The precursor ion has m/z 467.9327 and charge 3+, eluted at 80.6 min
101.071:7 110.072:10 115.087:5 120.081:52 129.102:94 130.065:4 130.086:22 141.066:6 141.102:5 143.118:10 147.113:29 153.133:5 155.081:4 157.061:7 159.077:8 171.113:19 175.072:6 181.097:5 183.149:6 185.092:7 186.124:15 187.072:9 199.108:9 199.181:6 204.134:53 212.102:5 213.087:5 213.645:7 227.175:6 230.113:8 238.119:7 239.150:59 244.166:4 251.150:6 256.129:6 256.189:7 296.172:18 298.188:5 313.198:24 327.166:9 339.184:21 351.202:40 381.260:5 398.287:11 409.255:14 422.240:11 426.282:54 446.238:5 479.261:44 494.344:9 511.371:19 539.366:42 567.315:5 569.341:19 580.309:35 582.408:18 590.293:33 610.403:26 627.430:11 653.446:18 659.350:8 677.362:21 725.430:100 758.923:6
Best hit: (+57.02)-VRLLADPTGAFGK, moderate
Measured neutral mass: 1400.776 Da
Peak assignments: F immonium = 120.081, a1 = 129.102, y1-NH3 = 130.086, int(TG-H2O) = 141.066, y1 = 147.113, int(TG) = 159.077, int(PT-CO) = 171.113, int(PT-H2O) = 181.097, int(DP-CO) = 185.092, y2-H2O = 186.124, int(AD) = 187.072, int(PT) = 199.108, int(LL-CO) = 199.181, y2 = 204.134, int(TGA-H2O) = 212.102, int(DP) = 213.087, b3^2+ = 213.645, int(LL) = 227.175, int(TGA) = 230.113, int(PTG-H2O) = 238.119, int(PTG) = 256.129, b2-NH3 = 296.172, b2 = 313.198, int(PTGA) = 327.166, y7^2+ = 339.184, y3 = 351.202, a3 = 398.287, b3-NH3 = 409.255, y4 = 422.240, b3 = 426.282, y5 = 479.261, a4 = 511.371, b4 = 539.366, y6 = 580.309, a5 = 582.408, b5 = 610.403, y7-H2O = 659.350, y7 = 677.362, b6 = 725.430

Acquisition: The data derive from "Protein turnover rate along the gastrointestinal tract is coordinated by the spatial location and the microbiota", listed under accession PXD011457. Sample origin: Mus musculus. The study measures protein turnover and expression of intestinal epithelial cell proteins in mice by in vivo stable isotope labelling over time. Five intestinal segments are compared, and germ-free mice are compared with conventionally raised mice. The sample: fraction: SAX fraction pH 11. Proteolytic enzyme: trypsin. Fragmentation mode: HCD.